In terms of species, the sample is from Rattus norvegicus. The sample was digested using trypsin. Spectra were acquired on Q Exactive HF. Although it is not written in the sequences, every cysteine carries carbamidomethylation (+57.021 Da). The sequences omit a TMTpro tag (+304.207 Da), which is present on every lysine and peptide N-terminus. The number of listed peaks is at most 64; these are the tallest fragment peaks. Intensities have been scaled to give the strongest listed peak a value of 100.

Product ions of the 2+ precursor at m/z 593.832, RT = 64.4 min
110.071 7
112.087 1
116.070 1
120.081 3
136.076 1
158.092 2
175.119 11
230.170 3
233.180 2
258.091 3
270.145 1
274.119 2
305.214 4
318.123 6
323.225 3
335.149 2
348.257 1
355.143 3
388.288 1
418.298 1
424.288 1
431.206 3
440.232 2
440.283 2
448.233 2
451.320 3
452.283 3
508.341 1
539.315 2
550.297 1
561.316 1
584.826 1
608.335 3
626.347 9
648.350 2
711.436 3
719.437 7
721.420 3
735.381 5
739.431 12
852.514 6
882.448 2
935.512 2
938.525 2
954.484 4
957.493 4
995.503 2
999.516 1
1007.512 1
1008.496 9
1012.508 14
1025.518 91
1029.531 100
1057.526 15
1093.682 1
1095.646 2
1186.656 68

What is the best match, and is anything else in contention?
- FSSILCR: 0.99

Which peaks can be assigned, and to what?
175.12 = y1 +R | 335.15 = y2 +C | 448.23 = y3 +L | 561.32 = y4 +I | 648.35 = y5 +S | 735.38 = y6 +S | 452.28 = b1 +F | 539.32 = b2 +S | 626.35 = b3 +S | 739.43 = b4 +I | 852.51 = b5 +L | 158.09 = y1-NH3 | 318.12 = y2-NH3 | 431.21 = y3-NH3 | 608.34 = b3-H2O | 721.42 = b4-H2O | 424.29 = a1 | 711.44 = a4 | 584.83 = parent-H2O++ | 1186.66 = parent | 112.09 = imm(R-NH3) | 120.08 = imm(F) | 305.21 = whole tag

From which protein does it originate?
Non-lysosomal glucosylceramidase (Gba2, Q5M868), residues 706 to 712 (not unique: other genes encoding it, 1).

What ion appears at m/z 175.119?
m/z 175.119 is labelled y1, which refers to the last residue (R), charge 1+.

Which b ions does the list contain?
b1, b2, b3, b4 and b5.